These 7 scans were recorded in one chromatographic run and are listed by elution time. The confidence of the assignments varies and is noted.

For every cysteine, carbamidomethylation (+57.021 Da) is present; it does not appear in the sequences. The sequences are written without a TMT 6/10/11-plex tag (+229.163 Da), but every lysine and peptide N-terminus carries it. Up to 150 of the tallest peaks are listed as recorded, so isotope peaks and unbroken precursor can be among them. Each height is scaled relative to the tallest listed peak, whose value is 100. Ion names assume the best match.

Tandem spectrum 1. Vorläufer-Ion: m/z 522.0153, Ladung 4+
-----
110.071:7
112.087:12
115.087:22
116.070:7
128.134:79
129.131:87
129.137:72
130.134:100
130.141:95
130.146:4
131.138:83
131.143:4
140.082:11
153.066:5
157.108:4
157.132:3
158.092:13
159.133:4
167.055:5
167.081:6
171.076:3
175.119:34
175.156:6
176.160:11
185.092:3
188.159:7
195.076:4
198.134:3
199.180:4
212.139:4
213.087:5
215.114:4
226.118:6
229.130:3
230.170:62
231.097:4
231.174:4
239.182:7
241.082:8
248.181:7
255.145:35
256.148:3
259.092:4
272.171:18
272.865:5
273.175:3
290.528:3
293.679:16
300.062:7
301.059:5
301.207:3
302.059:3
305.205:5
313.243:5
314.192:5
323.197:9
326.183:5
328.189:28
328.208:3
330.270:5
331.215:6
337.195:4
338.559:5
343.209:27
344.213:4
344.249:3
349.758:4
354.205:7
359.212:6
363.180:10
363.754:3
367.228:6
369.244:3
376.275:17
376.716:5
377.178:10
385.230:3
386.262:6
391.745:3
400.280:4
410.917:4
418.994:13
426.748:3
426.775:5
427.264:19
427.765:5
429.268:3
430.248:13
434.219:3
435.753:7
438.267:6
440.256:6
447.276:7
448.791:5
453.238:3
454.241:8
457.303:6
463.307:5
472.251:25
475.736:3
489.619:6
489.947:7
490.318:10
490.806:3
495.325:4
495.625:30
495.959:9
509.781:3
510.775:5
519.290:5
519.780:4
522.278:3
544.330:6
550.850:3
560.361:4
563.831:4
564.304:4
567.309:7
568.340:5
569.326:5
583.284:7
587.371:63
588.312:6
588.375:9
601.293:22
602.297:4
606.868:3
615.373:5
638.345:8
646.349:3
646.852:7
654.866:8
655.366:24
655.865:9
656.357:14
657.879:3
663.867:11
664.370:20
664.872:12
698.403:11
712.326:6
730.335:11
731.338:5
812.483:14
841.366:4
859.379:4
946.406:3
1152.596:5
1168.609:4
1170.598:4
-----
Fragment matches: 175.12: y1 +R, 272.17: y2 +P, 343.21: y3 +A, 472.25: y4 +E, 601.29: y5 +E, 730.34: y6 +E, 859.38: y7 +E, 946.41: y8 +S, 157.11: y1-H2O, 158.09: y1-NH3, 255.15: y2-NH3, 326.18: y3-NH3, 454.24: y4-H2O, 583.28: y5-H2O, 712.33: y6-H2O, 841.37: y7-H2O, 363.75: b2-NH3++, 457.30: b4-H3PO4++, 112.09: R-NH3 immonium, 230.17: intact tag, 128.13: reporter ion, 129.13: reporter ion, 129.14: reporter ion, 130.13: reporter ion, 130.14: reporter ion, 130.15: reporter ion, 131.14: reporter ion, 131.14: reporter ion, 231.17: intact tag 13C, 256.15: y2-NH3 13C, 273.18: y2 13C, 344.21: y3 13C, 602.30: y5 13C, 731.34: y6 13C
Candidate: RKTS[+79.9663]QSEEEEAPR (65%); or RKT[+79.9663]SQSEEEEAPR (30%); or RKTSQS[+79.9663]EEEEAPR (5%)

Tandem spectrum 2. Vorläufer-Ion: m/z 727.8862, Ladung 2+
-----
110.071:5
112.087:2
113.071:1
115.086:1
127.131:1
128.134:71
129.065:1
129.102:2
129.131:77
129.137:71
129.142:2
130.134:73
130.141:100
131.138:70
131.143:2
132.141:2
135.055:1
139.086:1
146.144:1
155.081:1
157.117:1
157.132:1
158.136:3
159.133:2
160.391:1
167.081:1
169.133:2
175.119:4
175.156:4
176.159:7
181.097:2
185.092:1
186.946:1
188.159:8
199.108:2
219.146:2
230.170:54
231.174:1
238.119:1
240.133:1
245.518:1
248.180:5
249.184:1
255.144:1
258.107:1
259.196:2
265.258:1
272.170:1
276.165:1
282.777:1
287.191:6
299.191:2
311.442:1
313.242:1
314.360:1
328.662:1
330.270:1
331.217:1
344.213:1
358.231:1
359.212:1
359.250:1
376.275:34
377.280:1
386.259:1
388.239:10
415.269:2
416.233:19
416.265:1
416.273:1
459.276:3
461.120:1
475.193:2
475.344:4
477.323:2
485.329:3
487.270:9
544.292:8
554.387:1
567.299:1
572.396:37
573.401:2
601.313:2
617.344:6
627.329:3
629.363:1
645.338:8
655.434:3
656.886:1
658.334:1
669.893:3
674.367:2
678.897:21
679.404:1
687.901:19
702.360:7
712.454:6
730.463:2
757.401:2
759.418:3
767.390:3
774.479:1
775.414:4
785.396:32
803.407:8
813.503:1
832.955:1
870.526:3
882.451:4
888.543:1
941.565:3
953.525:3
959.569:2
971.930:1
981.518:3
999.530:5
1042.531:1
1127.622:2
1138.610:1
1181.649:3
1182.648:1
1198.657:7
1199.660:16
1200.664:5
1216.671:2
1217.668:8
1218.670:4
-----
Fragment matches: 376.28: y1 +K, 475.34: y2 +V, 572.40: y3 +P, 287.19: b1 +G, 416.23: b2 +E, 487.27: b3 +A, 544.29: b4 +G, 645.34: b5 +T, 702.36: b6 +G, 359.25: y1-NH3, 554.39: y3-H2O, 655.43: y4-H3PO4, 712.45: y5-H3PO4, 813.50: y6-H3PO4, 870.53: y7-H3PO4, 941.57: y8-H3PO4, 627.33: b5-H2O, 785.40: b7-H3PO4, 882.45: b8-H3PO4, 981.52: b9-H3PO4, 259.20: a1, 388.24: a2, 459.28: a3, 617.34: a5, 674.37: a6, 678.90: parent-H3PO4++, 129.07: int AG, 258.11: int EAG, 230.17: intact tag, 127.13: reporter ion, 128.13: reporter ion, 129.13: reporter ion, 129.14: reporter ion, 129.14: reporter ion, 130.13: reporter ion, 130.14: reporter ion, 131.14: reporter ion, 131.14: reporter ion, 132.14: reporter ion 13C, 231.17: intact tag 13C, 377.28: y1 13C, 573.40: y3 13C, 679.40: parent-H3PO4++ 13C
Candidate: GEAGTGT[+79.9663]PVK (99%)

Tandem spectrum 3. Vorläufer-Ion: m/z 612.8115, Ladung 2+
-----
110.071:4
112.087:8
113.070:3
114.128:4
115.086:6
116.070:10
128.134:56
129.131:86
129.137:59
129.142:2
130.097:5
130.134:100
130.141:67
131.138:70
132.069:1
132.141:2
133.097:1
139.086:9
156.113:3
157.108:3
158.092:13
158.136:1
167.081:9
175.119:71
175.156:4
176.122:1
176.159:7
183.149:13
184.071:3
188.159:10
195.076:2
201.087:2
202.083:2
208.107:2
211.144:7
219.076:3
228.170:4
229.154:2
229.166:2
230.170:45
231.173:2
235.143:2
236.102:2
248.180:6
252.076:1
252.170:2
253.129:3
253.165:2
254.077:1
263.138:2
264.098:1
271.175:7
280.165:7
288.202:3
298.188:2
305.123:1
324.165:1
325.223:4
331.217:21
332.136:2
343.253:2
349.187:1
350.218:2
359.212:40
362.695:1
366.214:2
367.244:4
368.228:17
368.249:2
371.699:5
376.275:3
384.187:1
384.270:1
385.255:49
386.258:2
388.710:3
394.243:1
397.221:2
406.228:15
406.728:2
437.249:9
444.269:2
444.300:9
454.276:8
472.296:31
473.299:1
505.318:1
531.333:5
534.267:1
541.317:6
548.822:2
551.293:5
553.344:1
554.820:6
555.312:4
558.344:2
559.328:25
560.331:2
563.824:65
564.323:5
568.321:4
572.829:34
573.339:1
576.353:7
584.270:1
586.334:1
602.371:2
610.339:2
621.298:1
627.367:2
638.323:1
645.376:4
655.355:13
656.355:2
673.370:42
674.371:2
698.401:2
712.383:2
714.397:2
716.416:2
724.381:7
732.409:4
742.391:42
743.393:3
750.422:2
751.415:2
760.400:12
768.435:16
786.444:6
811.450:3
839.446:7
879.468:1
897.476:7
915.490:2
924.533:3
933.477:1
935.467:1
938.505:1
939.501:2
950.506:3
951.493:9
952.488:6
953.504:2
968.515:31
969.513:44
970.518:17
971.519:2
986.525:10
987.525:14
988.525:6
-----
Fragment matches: 175.12: y1 +R, 288.20: y2 +L, 385.26: y3 +P, 359.21: b1 +E, 472.30: b2 +L, 559.33: b3 +S, 673.37: b4 +N, 157.11: y1-H2O, 158.09: y1-NH3, 271.18: y2-NH3, 367.24: y3-H2O, 368.23: y3-NH3, 454.28: y4-H3PO4, 568.32: y5-H3PO4, 768.44: y7-H3PO4, 541.32: b3-H2O, 655.36: b4-H2O, 742.39: b5-H3PO4, 839.45: b6-H3PO4, 331.22: a1, 444.30: a2, 531.33: a3, 645.38: a4, 563.82: parent-H3PO4++, 183.15: int PL-CO, 184.07: int SN-H2O, 202.08: int SN, 211.14: int PL, 112.09: R-NH3 immonium, 230.17: intact tag, 128.13: reporter ion, 129.13: reporter ion, 129.14: reporter ion, 129.14: reporter ion, 130.13: reporter ion, 130.14: reporter ion, 131.14: reporter ion, 132.14: reporter ion 13C, 176.12: y1 13C, 231.17: intact tag 13C, 368.25: y3-H2O 13C, 386.26: y3 13C, 473.30: b2 13C, 560.33: b3 13C, 564.32: parent-H3PO4++ 13C, 656.36: b4-H2O 13C, 674.37: b4 13C, 743.39: b5-H3PO4 13C
Candidate: ELSNS[+79.9663]PLR (99%)

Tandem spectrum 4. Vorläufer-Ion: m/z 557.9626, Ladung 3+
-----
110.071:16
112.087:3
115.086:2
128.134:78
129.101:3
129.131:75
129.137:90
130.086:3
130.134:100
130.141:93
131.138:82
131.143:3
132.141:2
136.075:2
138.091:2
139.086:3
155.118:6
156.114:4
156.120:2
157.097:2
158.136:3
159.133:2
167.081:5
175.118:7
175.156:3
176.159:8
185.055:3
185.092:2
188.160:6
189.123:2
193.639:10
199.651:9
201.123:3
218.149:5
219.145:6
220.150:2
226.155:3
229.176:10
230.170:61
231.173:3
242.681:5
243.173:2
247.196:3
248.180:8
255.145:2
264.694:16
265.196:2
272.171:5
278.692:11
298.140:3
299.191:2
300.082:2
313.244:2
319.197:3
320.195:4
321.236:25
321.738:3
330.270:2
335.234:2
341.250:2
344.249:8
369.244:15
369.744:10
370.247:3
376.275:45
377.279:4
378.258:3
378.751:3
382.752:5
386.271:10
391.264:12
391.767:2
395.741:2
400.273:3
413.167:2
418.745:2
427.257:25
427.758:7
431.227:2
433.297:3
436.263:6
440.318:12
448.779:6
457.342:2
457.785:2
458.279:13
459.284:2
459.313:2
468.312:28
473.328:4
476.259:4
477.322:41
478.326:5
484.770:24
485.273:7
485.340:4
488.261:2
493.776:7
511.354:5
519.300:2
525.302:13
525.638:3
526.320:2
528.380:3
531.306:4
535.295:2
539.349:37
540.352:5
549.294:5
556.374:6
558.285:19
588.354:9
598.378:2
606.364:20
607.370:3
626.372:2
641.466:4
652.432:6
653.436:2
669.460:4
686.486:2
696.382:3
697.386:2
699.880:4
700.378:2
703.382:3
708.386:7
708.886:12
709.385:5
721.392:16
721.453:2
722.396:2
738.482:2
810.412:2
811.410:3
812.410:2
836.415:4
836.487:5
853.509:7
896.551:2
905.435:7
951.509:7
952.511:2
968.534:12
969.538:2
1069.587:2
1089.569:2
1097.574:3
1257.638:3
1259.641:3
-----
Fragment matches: 376.28: y1 +K, 477.32: y2 +T, 606.36: y3 +E, 721.39: y4 +D, 836.42: y5 +D, 386.27: b1 +R, 193.64: b1++, 485.34: b2 +V, 243.17: b2++, 278.69: b3++ +A, 669.46: b4 +L, 335.23: b4++, 459.31: y2-H2O, 588.35: y3-H2O, 703.38: y4-H2O, 905.44: y6-H3PO4, 1089.57: y8-H3PO4, 468.31: b2-NH3, 539.35: b3-NH3, 652.43: b4-NH3, 738.48: b5-H3PO4, 853.51: b6-H3PO4, 427.26: b6-H3PO4++, 968.53: b7-H3PO4, 484.77: b7-H3PO4++, 1097.57: b8-H3PO4, 549.29: b8-H3PO4++, 457.34: a2, 528.38: a3, 641.47: a4, 525.30: parent-H3PO4+++, 112.09: R-NH3 immonium, 230.17: intact tag, 128.13: reporter ion, 129.13: reporter ion, 129.14: reporter ion, 130.13: reporter ion, 130.14: reporter ion, 131.14: reporter ion, 131.14: reporter ion, 132.14: reporter ion 13C, 231.17: intact tag 13C, 377.28: y1 13C, 427.76: b6-H3PO4++ 13C, 478.33: y2 13C, 485.27: b7-H3PO4++ 13C, 525.64: parent-H3PO4+++ 13C, 540.35: b3-NH3 13C, 607.37: y3 13C, 653.44: b4-NH3 13C, 722.40: y4 13C, 969.54: b7-H3PO4 13C
Candidate: RVALS[+79.9663]DDETK (99%)

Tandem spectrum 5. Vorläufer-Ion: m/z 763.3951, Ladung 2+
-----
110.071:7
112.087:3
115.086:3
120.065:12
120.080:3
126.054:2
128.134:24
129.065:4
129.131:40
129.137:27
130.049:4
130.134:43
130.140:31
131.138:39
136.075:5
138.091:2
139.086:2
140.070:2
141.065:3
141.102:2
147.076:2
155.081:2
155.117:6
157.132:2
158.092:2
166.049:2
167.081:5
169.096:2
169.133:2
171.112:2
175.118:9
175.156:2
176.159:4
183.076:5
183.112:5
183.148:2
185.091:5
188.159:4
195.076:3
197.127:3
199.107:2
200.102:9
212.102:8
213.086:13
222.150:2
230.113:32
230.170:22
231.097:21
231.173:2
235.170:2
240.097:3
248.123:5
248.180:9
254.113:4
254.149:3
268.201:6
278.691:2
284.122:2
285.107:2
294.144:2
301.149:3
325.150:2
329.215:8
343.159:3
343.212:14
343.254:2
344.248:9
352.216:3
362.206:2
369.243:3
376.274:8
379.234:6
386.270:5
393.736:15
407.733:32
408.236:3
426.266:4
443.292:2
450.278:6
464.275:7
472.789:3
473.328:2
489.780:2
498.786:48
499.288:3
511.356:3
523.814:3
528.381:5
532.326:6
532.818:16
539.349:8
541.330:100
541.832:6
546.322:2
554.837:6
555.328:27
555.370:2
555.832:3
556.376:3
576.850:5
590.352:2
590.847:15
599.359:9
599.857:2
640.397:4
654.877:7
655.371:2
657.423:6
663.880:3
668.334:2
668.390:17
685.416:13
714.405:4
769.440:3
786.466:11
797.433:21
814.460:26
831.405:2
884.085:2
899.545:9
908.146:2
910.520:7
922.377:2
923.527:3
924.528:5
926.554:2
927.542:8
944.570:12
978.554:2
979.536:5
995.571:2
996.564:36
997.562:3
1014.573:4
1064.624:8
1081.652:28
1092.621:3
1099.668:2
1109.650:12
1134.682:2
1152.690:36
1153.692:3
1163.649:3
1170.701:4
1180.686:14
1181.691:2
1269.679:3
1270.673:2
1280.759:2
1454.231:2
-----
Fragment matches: 120.07: y1 +T, 248.12: y2 +Q, 386.27: b1 +R, 443.29: b2 +G, 556.38: b3 +L, 685.42: b4 +E, 814.46: b5 +E, 407.73: b5++, 927.54: b6 +L, 464.28: b6++, 230.11: y2-H2O, 231.10: y2-NH3, 301.15: y3-H2O, 426.27: b2-NH3, 539.35: b3-NH3, 668.39: b4-NH3, 797.43: b5-NH3, 910.52: b6-NH3, 996.56: b7-H3PO4, 498.79: b7-H3PO4++, 1109.65: b8-H3PO4, 555.33: b8-H3PO4++, 1180.69: b9-H3PO4, 590.85: b9-H3PO4++, 654.88: b10-H3PO4++, 528.38: a3, 657.42: a4, 786.47: a5, 899.55: a6, 714.41: parent-H3PO4++, 171.11: int GL, 200.10: int AQ, 112.09: R-NH3 immonium, 230.17: intact tag, 128.13: reporter ion, 129.13: reporter ion, 129.14: reporter ion, 130.13: reporter ion, 130.14: reporter ion, 131.14: reporter ion, 231.17: intact tag 13C, 408.24: b5++ 13C, 499.29: b7-H3PO4++ 13C, 555.83: b8-H3PO4++ 13C, 997.56: b7-H3PO4 13C, 1181.69: b9-H3PO4 13C
Candidate: RGLEELS[+79.9663]LAQT (99%)

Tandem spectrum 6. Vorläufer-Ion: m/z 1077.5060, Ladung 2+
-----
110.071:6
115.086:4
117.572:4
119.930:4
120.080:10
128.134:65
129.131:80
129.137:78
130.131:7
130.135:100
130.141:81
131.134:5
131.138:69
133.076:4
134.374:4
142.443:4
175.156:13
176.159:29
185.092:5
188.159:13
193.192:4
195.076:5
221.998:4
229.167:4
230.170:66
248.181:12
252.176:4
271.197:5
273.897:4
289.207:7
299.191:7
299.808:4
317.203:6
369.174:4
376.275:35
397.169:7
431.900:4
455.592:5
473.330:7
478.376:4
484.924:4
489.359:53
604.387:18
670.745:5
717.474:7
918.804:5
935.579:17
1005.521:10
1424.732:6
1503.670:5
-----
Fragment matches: 376.28: y1 +K, 489.36: y2 +L, 604.39: y3 +D, 717.47: y4 +L, 935.58: y6 +AF, 1424.73: y11, 397.17: b1 +S[+79.9663], 369.17: a1, 120.08: F immonium, 230.17: intact tag, 128.13: reporter ion, 129.13: reporter ion, 129.14: reporter ion, 130.13: reporter ion, 130.14: reporter ion, 130.14: reporter ion, 131.13: reporter ion, 131.14: reporter ion
Candidate: S[+79.9663]M[+15.9949]GETESGDAFLDLK (80%); or SM[+15.9949]GET[+79.9663]ESGDAFLDLK (10%); or SM[+15.9949]GETES[+79.9663]GDAFLDLK (5%)

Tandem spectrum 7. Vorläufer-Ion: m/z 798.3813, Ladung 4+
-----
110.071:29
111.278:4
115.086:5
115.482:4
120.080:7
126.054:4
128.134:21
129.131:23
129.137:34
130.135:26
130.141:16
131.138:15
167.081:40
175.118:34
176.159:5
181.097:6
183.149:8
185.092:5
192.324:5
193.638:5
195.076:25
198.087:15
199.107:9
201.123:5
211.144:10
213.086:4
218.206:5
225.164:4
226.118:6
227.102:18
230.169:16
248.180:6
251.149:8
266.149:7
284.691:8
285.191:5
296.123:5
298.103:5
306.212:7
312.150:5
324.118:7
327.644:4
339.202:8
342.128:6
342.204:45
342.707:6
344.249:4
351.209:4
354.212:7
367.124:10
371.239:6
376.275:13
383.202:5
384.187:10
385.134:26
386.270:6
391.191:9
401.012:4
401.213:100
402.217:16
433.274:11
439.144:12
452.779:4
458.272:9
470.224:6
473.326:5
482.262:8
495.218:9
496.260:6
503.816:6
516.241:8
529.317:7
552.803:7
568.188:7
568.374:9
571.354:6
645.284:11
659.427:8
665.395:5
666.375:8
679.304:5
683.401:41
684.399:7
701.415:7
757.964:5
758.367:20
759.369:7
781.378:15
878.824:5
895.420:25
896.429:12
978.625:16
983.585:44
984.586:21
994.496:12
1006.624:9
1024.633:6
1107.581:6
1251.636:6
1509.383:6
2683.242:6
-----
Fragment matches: 175.12: y1 +R, 401.21: y3 +PE, 516.24: y4 +D, 645.28: y5 +E, 758.37: y6 +L, 895.42: y7 +H, 994.50: y8 +V, 1107.58: y9 +L, 1251.64: y11 +GS, 386.27: b1 +R, 193.64: b1++, 781.38: b4 +LS[+79.9663]D, 391.19: b4++, 496.26: b6++ +PL, 552.80: b7++ +L, 383.20: y3-H2O, 384.19: y3-NH3, 568.37: b3-H3PO4, 284.69: b3-H3PO4++, 683.40: b4-H3PO4, 342.20: b4-H3PO4++, 1006.62: b7-H3PO4, 503.82: b7-H3PO4++, 183.15: int PL-CO, 185.09: int DP-CO, 199.11: int PE-CO, 201.12: int SL, 211.14: int PL, 213.09: int DP, 227.10: int PE, 251.15: int HL, 324.12: int PED-H2O, 342.13: int PED, 495.22: int HLED, 110.07: H immonium, 230.17: intact tag, 128.13: reporter ion, 129.13: reporter ion, 129.14: reporter ion, 130.14: reporter ion, 130.14: reporter ion, 131.14: reporter ion, 285.19: b3-H3PO4++ 13C, 342.71: b4-H3PO4++ 13C, 402.22: y3 13C, 684.40: b4-H3PO4 13C, 759.37: y6 13C, 896.43: y7 13C
Candidate: RLS[+79.9663]DPLLPS[+79.9663]PEDETGSLVHLEDPER (80%); or RLS[+79.9663]DPLLPSPEDET[+79.9663]GSLVHLEDPER (15%)

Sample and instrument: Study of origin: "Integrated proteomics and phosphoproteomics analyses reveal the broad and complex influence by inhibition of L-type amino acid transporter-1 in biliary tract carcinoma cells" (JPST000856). Taxon: Homo sapiens. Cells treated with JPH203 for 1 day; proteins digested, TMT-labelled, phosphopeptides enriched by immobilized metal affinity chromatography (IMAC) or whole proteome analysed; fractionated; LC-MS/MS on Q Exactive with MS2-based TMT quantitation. The sample: strain: KKU-100; material: biliary tract cancer cells; extract: IMAC phosphopeptide enrichment. The peptides result from digestion with trypsin. Run on Q Exactive.